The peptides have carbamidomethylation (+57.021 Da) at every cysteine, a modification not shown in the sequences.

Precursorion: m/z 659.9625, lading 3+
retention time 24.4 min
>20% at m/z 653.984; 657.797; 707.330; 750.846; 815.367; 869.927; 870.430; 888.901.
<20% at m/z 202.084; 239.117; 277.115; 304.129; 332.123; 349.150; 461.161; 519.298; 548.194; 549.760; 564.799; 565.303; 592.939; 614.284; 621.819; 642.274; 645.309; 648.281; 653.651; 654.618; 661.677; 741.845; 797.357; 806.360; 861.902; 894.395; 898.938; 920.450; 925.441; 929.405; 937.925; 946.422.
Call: SNFESVSEEAYTDTSRR (prob. 99%)
PTMs: none
Elemental formula: C81H124N24O34
Monoisotopic mass: 1976.8712 Da
Precursor error: -2.8 ppm
Matched intensity: 63%
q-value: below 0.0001
Residues whose order the peaks leave open: S1-N2, E9-D13, T14-R17
Fragment annotation: 750.846: y13++ | 815.367: y14++ | 888.901: y15++ | 657.797: y11++ | 707.330: y12++ | 806.360: y14-H2O++ | 519.298: y4+ | 614.284: y10++ | 461.161: b4-NH3+ | 592.939: y15+++ | 741.845: y13-H2O++ | 349.150: b3+ | 548.194: b5-NH3+ | 332.123: b3-NH3+ | 549.760: y9++ | 202.084: b2+ | 277.115: internal FE

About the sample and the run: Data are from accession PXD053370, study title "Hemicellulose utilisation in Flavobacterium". The origin of the sample is Flavobacterium sp. F52. Experimental condition: strain: DSM2064 (UW101); material: whole cells; medium: minimal A medium with glucose. Cleavage enzyme: trypsin. The data come from Orbitrap Fusion.